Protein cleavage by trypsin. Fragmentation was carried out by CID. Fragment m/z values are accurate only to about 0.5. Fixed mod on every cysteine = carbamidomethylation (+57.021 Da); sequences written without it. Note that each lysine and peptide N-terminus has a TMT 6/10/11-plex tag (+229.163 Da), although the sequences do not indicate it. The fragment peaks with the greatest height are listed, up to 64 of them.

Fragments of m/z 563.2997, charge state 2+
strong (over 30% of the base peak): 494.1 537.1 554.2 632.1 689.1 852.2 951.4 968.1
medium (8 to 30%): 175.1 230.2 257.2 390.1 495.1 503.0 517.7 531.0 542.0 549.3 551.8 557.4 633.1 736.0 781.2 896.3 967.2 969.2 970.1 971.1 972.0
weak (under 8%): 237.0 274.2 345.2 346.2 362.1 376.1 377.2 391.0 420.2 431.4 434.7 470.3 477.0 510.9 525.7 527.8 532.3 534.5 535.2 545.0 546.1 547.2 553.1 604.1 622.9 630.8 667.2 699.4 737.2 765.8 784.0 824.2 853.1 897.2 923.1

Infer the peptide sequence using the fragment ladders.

Since the precursor at m/z 563.2997 has charge 2+, its neutral mass is 1124.585 Da.

The y ions, taken from the C-terminus, build up from water plus a proton (19.018):
y1 175.1: +156.1 = R
y2 274.2: +99.1 = V
y4 494.1: +219.9 = possibly G + Y
y6 736.0: +241.9 = possibly E + L/I, or N + Q
Beyond the last y ion, up to the whole peptide (MH+): 389.6 = C(+57.02) with the terminal +229.16

The b series goes from the N-terminus, and its starting value is a proton (1.007):
b1 390.1: +389.1 = C(+57.02) with the terminal +229.16
b2 503.0: +112.9 = L/I
b3 632.1: +129.1 = E
b4 689.1: +57.0 = G
b5 852.2: +163.1 = Y
b6 951.4: +99.2 = V
MH+ less water exceeds the last b ion by 156.2, corresponding to R

The matching sequence is CLEGYVR, which has a calculated mass of 1124.585 Da. The steps do not tell L from I, so the letters chosen there are not shown by the ladders.

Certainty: confident, 99%
Identified fragments:
175.1 y1
274.2 y2
362.1 a1
390.1 b1
391.0 b1 M+1
477.0 y4-NH3
494.1 y4
495.1 y4 M+1
503.0 b2
554.2 parent-H2O²⁺
604.1 a3
632.1 b3
633.1 b3 M+1
689.1 b4
736.0 y6
737.2 y6 M+1
852.2 b5
853.1 b5 M+1
951.4 b6